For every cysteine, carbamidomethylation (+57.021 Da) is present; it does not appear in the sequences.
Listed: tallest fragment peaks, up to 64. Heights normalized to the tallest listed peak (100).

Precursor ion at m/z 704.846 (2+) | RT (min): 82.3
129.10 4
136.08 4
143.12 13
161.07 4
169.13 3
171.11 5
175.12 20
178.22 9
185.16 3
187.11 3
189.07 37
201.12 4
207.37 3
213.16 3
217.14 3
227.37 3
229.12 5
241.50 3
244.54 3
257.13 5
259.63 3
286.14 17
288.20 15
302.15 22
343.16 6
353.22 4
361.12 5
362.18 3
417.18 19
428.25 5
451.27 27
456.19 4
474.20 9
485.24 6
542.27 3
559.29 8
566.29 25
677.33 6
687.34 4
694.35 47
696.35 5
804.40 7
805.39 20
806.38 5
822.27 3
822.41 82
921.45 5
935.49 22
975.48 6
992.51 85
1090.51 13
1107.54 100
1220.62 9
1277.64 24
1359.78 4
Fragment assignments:
175.12  y_1
288.20  y_2
451.27  y_3
566.29  y_4
694.35  y_5
822.41  y_6
935.49  y_7
992.51  y_8
1107.54  y_9
1220.62  y_10
1277.64  y_11
189.07  b_2
302.15  b_3
417.18  b_4
474.20  b_5
677.33  y_5-NH3
804.40  y_6-H2O
805.39  y_6-NH3
975.48  y_8-NH3
1090.51  y_9-NH3
456.19  b_5-H2O
161.07  a_2
143.12  internal-GL-CO
171.11  internal-GL
201.12  internal-LD-CO
229.12  internal-LD
286.14  internal-GLD
343.16  internal-GLDG
136.08  imm Y
Match: MGLDGLQQDYIR - near certain
Modified residues: none; Theoretical neutral mass: 1407.6816 Da; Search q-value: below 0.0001; Taxon: Homo sapiens; Observed mass: 1407.677 Da; Order not shown by the fragments: none

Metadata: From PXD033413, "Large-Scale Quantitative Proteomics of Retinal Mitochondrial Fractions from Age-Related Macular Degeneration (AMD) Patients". Taxonomy: Homo sapiens. Experimental condition: material: retinal pigment epithelium, organelle-enriched fraction; clinical group: early AMD (Minnesota Grading System stage 2). The protein sample was treated with trypsin for digestion. Mass spectrometer: Orbitrap Fusion Lumos.